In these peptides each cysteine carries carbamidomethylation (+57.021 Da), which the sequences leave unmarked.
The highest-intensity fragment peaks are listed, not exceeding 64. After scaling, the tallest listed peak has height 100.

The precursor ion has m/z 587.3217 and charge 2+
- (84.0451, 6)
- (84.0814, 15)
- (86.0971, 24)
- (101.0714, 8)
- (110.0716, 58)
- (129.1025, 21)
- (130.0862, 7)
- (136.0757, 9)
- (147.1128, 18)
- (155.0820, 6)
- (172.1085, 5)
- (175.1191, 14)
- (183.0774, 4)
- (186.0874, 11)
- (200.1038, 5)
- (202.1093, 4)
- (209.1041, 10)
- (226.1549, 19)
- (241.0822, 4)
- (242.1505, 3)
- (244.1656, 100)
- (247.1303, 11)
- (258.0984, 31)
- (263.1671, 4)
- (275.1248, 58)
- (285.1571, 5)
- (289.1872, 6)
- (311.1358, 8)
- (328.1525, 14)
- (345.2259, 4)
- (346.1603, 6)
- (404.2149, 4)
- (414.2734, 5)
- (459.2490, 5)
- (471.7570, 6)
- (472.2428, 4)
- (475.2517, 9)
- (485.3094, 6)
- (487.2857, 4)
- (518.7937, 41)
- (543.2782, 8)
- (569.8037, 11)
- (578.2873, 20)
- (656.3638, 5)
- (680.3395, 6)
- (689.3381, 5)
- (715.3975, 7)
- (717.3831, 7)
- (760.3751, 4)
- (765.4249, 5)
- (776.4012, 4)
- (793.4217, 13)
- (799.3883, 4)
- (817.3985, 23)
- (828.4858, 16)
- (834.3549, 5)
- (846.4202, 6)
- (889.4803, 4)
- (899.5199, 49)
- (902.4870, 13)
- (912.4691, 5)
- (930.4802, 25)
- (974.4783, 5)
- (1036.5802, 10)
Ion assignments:
y1 147.1128
y2 244.1656
y4 414.2734
y5 485.3094
y7 715.3975
y8 828.4858
y9 899.5199
y10 1036.5802
y10 2+ 518.7937
b2 275.1248
b3 346.1603
b4 459.2490
b6 689.3381
b7 760.3751
b8 817.3985
b9 930.4802
y1-H2O 129.1025
y1-NH3 130.0862
y2-H2O 226.1549
b3-H2O 328.1525
b8-H2O 799.3883
b9-H2O 912.4691
a2 247.1303
a9 902.4870
internal-HA 209.1041
internal-AGL 242.1505
immonium E-H2O 84.0451
immonium K-NH3 84.0814
immonium L/I 86.0971
immonium H 110.0716
Peptide matches:
#1 HHAITEAGLPK (confidence 99%)
Modified residues: none | Formula: C52H84N16O15 | Calculated mass: 1172.6302 Da | Precursor mass error: -1.2 ppm | Intensity explained: 70% | Cleavages seen: 9 of 10 | Residues the ladder does not order: T5-E6

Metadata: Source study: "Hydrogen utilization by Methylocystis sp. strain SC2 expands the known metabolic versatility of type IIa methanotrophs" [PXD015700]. In terms of species, the sample is from Methylocystis hydrogenophila. The digesting enzyme was trypsin. The measurements were made on Q Exactive.